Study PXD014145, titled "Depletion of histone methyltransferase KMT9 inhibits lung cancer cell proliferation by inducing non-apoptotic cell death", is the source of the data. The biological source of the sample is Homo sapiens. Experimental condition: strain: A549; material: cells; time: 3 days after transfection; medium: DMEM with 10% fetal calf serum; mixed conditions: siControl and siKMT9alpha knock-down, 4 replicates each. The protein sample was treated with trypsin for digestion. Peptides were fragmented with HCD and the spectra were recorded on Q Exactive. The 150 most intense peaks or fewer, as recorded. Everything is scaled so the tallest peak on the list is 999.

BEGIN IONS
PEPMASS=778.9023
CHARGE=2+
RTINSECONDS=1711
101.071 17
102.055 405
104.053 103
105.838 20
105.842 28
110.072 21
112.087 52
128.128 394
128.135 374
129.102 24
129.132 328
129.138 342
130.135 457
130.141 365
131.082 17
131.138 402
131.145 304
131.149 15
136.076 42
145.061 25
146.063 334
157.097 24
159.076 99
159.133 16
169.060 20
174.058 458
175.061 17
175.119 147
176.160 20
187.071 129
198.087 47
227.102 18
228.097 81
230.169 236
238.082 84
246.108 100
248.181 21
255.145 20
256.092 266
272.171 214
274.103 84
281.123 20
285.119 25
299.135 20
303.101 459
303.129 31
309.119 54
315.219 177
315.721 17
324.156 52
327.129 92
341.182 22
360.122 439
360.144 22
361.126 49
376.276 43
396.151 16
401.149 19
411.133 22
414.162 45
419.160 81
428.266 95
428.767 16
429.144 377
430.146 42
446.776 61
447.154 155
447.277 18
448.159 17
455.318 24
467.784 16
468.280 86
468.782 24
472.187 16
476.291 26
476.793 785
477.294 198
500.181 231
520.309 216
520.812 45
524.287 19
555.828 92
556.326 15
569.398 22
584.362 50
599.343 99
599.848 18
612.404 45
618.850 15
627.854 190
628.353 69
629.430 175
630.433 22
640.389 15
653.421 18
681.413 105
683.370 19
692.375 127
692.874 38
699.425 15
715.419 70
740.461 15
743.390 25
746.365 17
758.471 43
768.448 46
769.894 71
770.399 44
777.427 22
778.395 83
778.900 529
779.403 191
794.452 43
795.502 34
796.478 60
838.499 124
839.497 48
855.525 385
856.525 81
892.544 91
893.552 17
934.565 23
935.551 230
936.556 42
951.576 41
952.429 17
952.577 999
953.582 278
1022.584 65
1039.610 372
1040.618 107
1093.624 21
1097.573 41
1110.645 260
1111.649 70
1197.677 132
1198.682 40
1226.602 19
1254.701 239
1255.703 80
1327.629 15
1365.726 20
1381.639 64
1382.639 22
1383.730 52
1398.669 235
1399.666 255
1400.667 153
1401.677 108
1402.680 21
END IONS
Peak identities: y1 +R (175.119), y2 +P (272.171), y3 +K[TMT6plex] (629.430), y4 +E (758.471), y5 +P (855.525), y6 +P (952.577), y6²⁺ (476.793), y7 +S (1039.610), y7²⁺ (520.309), y8 +A (1110.645), y8²⁺ (555.828), y9 +S (1197.677), y9²⁺ (599.343), y10 +G (1254.701), y10²⁺ (627.854), y11 +E (1383.730), y11²⁺ (692.375), b1 +[Acetyl]-M (174.058), b2 +E (303.101), b3 +G (360.122), b4 +S (447.154), y2-NH3 (255.145), y3-NH3 (612.404), y4-H2O (740.461), y5-NH3 (838.499), y6-H2O (934.565), y6-NH3 (935.551), y6-H2O²⁺ (467.784), y6-NH3²⁺ (468.280), y7-NH3 (1022.584), y8-NH3 (1093.624), y10-H2O²⁺ (618.850), y11-H2O (1365.726), y11-H2O²⁺ (683.370), b4-H2O (429.144), b5-H2O (500.181), a1 (146.063), a4 (419.160), precursor-H2O²⁺ (769.894), precursor²⁺ (778.900), SA-CO internal (131.082), GS internal (145.061), SA internal (159.076), EG-H2O internal (169.060), EG internal (187.071), PE internal (227.102), SAS-H2O internal (228.097), SAS internal (246.108), EGS-H2O internal (256.092), EGS internal (274.103), GSAS internal (303.129), PPE internal (324.156), K[TMT6plex]P internal (455.318), PEK[TMT6plex] internal (584.362), PPEK[TMT6plex] internal (681.413), imm(E) (102.055), imm(M) (104.053), imm(R-NH3) (112.087), intact tag (230.169), tag reporter (128.128), tag reporter (128.135), tag reporter (129.132), tag reporter (129.138), tag reporter (130.135), tag reporter (130.141), tag reporter (131.138), tag reporter (131.145), tag reporter (131.149), b1 isotope (175.061), b3 isotope (361.126), b4-H2O isotope (430.146), b4 isotope (448.159), y6-NH3²⁺ isotope (468.782), y6²⁺ isotope (477.294), y7²⁺ isotope (520.812), y8²⁺ isotope (556.326), y9²⁺ isotope (599.848), y10²⁺ isotope (628.353), y3 isotope (630.433), y11²⁺ isotope (692.874), precursor-H2O²⁺ isotope (770.399), precursor²⁺ isotope (779.403), y5-NH3 isotope (839.497), y5 isotope (856.525), y6-NH3 isotope (936.556), y6 isotope (953.582), y7 isotope (1040.618), y8 isotope (1111.649), y9 isotope (1198.682), y10 isotope (1255.703)
Candidate: [Acetyl]-MEGSASPPEK[TMT6plex]PR
Conf.: 0.99
Mods: acetylation on the N-terminus and a TMT 6/10/11-plex tag on K10
Chemical formula: C63[13C]4H110N17[15N]O22S
Monoisotopic mass: 1555.7867 Da
Precursor error: +2.1 ppm
Matched intensity: 84%
Bond coverage: 11 of 11
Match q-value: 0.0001
Protein: Proton-coupled folate transporter (SLC46A1, Q96NT5)
Protein's organism: Homo sapiens
Order not shown by the fragments: none